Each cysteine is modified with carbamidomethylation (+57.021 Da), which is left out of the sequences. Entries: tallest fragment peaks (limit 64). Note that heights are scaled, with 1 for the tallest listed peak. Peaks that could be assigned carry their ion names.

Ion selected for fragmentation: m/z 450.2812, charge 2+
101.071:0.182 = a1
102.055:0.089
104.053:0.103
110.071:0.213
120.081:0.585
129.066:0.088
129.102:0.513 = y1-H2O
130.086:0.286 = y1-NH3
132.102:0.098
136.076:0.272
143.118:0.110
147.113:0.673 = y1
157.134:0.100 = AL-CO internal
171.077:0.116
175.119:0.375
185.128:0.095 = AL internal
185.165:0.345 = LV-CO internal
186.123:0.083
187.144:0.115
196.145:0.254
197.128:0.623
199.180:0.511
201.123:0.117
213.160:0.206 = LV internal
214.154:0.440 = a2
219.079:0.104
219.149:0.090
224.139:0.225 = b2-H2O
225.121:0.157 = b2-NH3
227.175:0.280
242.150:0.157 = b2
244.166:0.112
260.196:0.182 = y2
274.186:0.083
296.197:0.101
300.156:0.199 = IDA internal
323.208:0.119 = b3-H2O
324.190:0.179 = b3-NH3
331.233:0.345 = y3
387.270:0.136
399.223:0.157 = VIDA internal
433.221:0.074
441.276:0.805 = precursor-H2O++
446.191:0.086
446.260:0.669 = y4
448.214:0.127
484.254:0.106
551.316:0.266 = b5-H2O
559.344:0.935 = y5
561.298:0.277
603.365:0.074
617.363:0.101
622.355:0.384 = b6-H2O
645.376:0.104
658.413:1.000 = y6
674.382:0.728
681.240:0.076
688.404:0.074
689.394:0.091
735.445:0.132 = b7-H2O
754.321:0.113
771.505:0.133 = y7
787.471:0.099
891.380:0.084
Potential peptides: {"QLVIDALK": "weak, 50%", "QLVLDALK": "weak, 50%"}
The I/L forms fit the peaks equally well.
Observed mass: 898.548 Da

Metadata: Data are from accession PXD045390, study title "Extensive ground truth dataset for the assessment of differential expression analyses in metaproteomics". Enzymatic digestion was performed using trypsin. Tandem mass spectra were obtained on Orbitrap Exploris 480 by means of HCD fragmentation.